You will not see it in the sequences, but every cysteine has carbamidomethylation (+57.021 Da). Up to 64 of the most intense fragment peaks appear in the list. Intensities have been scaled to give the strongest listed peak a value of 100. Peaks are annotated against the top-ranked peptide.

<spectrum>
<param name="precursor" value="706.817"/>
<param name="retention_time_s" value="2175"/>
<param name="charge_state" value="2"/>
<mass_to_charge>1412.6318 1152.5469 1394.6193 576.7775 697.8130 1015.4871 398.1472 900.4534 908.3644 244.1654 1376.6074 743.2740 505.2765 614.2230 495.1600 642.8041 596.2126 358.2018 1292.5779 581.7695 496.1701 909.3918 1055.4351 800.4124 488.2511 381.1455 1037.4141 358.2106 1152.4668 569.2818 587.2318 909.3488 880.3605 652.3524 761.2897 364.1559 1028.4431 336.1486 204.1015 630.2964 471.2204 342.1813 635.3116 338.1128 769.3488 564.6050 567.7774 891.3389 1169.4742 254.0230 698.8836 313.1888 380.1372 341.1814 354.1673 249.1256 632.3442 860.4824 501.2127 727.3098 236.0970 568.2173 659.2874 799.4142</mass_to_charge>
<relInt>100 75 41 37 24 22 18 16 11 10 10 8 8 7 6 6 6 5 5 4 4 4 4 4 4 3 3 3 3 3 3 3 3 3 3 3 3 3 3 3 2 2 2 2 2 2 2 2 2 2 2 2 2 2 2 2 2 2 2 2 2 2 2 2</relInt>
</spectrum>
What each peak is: 244.1654 is y2; 358.2106 is y3; 505.2765 is y4; 652.3524 is y5; 799.4142 is y6; 900.4534 is y7; 1015.4871 is y8; 1152.5469 is y9; 576.7775 is y9 2+; 398.1472 is b3; 614.2230 is b5; 761.2897 is b6; 381.1455 is b6 2+; 908.3644 is b7; 1055.4351 is b8; 1169.4742 is b9; 341.1814 is y3-NH3; 488.2511 is y4-NH3; 635.3116 is y5-NH3; 567.7774 is y9-H2O 2+; 380.1372 is b3-H2O; 495.1600 is b4-H2O; 596.2126 is b5-H2O; 743.2740 is b6-H2O; 1037.4141 is b8-H2O; 880.3605 is a7; 697.8130 is parent-H2O 2+; 1412.6318 is parent; 249.1256 is TF internal; 501.2127 is HDTF internal
Top hit: EMHDTFFFNPK (confidence 0.99)
PTMs: none
Elemental formula: C66H89N15O18S
Matched intensity: 73%
Bonds covered: 8 of 10
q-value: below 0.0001
Measured neutral mass: 1411.619 Da

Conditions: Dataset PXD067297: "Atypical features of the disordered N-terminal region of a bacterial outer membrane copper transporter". The sample was obtained from Caulobacter vibrioides NA1000. The sample: strain: NA1000; medium: PYE. The protein sample was treated with trypsin for digestion. The instrument used was timsTOF Pro.